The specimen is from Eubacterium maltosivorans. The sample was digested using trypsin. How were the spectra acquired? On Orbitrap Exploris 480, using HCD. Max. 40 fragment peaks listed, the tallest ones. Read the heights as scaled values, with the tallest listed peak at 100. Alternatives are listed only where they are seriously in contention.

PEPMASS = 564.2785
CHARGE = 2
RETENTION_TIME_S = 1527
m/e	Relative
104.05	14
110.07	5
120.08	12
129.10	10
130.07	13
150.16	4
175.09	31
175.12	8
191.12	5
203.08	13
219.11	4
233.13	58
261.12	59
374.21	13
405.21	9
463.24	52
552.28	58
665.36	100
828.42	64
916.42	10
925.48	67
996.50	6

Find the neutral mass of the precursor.
(m/z − 1.00728) × 2 = 1126.542 Da.

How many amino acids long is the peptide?
Its length is 9 residues.

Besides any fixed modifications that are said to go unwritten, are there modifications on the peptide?
No, there is none to report.

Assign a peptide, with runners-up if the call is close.
#1 MAPYIFTER | 99%

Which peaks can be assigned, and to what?
y5 = 665.36; y7 = 925.48; y6 = 828.42; int PY = 261.12; int PY-CO = 233.13; y4 = 552.28; y7++ = 463.24; a2 = 175.09; immonium M = 104.05; b2 = 203.08; int PYI = 374.21; immonium F = 120.08; y3 = 405.21; y1 = 175.12

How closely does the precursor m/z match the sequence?
Against the calculated m/z of 564.2813, the error is -5.0 ppm.

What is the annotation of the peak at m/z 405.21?
The ion observed at m/z 405.21 is y3. It represents the last 3 residues (TER), charge 1+.